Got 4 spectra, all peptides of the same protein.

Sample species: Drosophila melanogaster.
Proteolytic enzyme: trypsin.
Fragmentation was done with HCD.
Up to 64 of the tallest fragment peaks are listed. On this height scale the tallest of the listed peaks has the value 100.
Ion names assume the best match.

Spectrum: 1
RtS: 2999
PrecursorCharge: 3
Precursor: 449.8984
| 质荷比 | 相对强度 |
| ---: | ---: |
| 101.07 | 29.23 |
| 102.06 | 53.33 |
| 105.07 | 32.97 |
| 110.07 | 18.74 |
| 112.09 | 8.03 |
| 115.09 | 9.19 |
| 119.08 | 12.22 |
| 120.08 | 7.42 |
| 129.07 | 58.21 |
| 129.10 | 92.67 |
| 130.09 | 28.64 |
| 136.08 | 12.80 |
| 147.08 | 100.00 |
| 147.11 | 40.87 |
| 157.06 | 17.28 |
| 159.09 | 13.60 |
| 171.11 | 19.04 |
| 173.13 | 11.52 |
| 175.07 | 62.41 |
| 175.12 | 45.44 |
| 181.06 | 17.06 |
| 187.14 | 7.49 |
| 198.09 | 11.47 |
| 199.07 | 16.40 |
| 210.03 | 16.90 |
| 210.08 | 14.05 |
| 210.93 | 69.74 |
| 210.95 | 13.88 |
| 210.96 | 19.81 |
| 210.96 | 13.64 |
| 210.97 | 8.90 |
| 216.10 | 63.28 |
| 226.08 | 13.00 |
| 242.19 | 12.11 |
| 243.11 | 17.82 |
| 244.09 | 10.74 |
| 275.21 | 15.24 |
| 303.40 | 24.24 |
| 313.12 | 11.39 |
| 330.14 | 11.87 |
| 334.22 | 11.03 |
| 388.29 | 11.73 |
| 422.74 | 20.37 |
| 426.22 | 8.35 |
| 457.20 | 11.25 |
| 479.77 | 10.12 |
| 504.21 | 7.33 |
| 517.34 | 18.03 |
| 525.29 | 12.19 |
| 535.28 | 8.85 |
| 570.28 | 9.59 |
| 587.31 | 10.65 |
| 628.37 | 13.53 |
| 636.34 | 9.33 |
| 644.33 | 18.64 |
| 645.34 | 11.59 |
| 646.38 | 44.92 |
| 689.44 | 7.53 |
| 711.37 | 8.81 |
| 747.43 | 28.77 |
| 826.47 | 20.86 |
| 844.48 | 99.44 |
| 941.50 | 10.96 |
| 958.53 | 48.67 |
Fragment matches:
ion	m/z
y1 +K	147.11
y2 +K	275.21
y3 +L	388.29
y4 +E	517.34
y5 +E	646.38
y6 +T	747.43
y7 +P	844.48
y7^2	422.74
y8 +N	958.53
y8^2	479.77
y10^2 +SQ	587.31
b2 +SS	175.07
b5 +SQN	504.21
y1-18	129.10
y1-17	130.09
y5-18	628.37
y7-18	826.47
y8-17	941.50
y9-17^2	535.28
b2-18	157.06
b3-18	244.09
a2	147.08
int SQ-18	198.09
int SQ	216.10
int LK	242.19
int QN	243.11
int SQN	330.14
int PTEE	457.20
int PTEEL	570.28
Imm-Q	101.07
Imm-E	102.06
Proposed sequence: SSSQNPTEELKK
How sure: 0.99

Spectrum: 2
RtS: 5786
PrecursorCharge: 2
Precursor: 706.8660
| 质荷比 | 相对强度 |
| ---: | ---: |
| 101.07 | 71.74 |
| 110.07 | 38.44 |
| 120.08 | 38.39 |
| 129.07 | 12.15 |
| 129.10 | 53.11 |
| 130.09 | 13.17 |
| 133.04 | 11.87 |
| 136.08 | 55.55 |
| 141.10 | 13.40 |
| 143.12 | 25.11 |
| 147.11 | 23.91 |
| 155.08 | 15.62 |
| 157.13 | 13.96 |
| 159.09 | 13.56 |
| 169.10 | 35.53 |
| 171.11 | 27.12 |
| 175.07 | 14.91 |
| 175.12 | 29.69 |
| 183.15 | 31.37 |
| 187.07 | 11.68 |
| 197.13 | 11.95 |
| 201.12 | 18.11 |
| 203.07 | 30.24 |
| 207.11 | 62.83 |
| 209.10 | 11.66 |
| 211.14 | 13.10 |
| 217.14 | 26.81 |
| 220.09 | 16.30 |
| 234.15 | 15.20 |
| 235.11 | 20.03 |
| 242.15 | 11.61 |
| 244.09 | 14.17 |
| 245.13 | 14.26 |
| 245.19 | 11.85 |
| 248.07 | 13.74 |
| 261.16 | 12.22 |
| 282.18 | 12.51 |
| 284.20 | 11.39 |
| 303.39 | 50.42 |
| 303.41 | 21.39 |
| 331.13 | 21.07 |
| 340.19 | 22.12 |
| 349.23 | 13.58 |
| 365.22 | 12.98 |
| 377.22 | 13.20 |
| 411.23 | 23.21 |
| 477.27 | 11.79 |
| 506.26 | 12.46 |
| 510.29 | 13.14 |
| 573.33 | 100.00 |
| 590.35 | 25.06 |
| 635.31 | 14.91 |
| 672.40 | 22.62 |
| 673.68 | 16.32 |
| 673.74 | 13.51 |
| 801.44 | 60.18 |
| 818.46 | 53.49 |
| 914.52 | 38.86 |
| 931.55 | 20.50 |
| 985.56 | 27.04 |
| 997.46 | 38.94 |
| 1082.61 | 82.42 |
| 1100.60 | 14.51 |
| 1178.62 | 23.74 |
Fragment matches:
ion	m/z
y1 +K	147.11
y2 +S	234.15
y5 +PEL	573.33
y6 +V	672.40
y7 +E	801.44
y8 +I	914.52
y9 +A	985.56
y10 +P	1082.61
b2 +SD	203.07
b3 +Q	331.13
y1-18	129.10
y1-17	130.09
a2	175.07
int PAI	282.18
int PEL	340.19
int PAIE	411.23
int PAIEV	510.29
Imm-Q	101.07
Proposed sequence: SDQPAIEVPELSK
How sure: 0.90

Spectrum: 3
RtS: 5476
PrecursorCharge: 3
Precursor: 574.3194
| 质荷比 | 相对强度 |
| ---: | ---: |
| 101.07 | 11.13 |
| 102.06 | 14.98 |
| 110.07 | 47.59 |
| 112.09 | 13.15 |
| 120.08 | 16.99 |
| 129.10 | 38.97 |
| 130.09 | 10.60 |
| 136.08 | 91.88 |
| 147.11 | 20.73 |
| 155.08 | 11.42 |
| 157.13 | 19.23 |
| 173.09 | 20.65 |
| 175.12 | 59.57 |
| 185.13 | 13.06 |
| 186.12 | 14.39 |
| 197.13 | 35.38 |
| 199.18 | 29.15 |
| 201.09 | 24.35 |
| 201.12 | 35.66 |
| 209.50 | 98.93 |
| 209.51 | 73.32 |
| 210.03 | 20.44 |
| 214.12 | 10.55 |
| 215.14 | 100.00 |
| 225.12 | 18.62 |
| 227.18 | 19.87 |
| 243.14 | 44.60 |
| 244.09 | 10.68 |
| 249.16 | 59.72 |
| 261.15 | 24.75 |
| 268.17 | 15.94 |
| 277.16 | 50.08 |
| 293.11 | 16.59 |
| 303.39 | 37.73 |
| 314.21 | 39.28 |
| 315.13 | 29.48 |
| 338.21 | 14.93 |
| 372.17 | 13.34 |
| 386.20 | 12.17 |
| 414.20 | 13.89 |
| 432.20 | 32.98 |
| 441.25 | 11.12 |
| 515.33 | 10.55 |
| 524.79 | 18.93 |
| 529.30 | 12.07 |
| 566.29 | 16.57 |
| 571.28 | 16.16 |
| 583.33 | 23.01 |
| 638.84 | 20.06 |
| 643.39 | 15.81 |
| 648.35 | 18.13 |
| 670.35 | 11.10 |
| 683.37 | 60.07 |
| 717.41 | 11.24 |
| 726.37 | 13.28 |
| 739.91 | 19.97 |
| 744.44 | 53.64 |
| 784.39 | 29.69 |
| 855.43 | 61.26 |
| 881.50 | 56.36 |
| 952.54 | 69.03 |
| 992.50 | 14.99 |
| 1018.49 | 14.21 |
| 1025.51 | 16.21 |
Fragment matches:
ion	m/z
y1 +R	175.12
y4 +QLV	515.33
y5 +Q	643.39
y6 +T	744.44
y7 +H	881.50
y7^2	441.25
y8 +A	952.54
y10^2 +NV	583.33
y12^2 +AE	683.37
y13^2 +I	739.91
b2 +EL	243.14
b6	670.35
y11-18^2	638.84
b2-18	225.12
b3-18	338.21
a1	102.06
a2	215.14
int AEN	315.13
int AENV	414.20
Imm-Q	101.07
Imm-H	110.07
Imm-R-17	112.09
Proposed sequence: ELIAENVAHTQQLVR
How sure: 0.99

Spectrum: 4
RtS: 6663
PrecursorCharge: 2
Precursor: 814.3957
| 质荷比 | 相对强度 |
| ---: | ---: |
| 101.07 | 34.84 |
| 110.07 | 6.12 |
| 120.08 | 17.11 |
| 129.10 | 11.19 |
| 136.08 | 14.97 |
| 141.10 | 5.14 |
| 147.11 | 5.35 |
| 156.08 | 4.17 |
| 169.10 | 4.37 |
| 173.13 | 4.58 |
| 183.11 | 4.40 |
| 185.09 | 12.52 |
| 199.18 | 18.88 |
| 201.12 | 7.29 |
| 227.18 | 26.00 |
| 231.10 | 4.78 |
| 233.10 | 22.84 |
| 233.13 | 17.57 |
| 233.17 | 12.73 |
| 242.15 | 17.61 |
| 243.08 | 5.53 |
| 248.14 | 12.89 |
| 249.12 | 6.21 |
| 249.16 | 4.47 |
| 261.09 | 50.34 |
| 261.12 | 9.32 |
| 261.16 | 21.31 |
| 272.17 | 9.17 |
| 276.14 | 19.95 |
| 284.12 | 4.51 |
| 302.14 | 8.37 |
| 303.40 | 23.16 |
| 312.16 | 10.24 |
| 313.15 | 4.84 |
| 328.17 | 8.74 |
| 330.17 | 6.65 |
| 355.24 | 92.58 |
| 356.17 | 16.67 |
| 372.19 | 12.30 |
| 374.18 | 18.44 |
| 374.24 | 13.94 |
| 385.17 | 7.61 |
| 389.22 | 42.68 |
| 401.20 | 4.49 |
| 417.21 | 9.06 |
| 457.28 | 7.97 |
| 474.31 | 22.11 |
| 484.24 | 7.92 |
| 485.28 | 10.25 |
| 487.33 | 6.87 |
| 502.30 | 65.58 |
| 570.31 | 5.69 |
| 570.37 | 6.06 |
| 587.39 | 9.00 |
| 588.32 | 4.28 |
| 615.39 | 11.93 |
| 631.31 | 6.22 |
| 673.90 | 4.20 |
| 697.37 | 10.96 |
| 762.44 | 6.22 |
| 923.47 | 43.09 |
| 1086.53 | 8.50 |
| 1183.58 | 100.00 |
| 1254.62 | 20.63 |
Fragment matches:
ion	m/z
y2 +PR	272.17
y5 +YYV	697.37
y7 +PE	923.47
y8 +Y	1086.53
y9 +P	1183.58
y10 +A	1254.62
b2 +EM	261.09
b3 +I	374.18
b2-18	243.08
b3-18	356.17
a2	233.10
Imm-Y	136.08
Proposed sequence: EMIAPYPEYYVPR
How sure: 0.99

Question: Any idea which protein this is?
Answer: Coenzyme Q8 (Coq8, Q9VYI6).

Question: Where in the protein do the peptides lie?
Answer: ELIAENVAHTQQLVR (41-55), SSSQNPTEELKK (56-67), SDQPAIEVPELSK (210-222), EMIAPYPEYYVPR (438-450).

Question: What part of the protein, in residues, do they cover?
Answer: The covered part amounts to 53 of 661 residues (8%).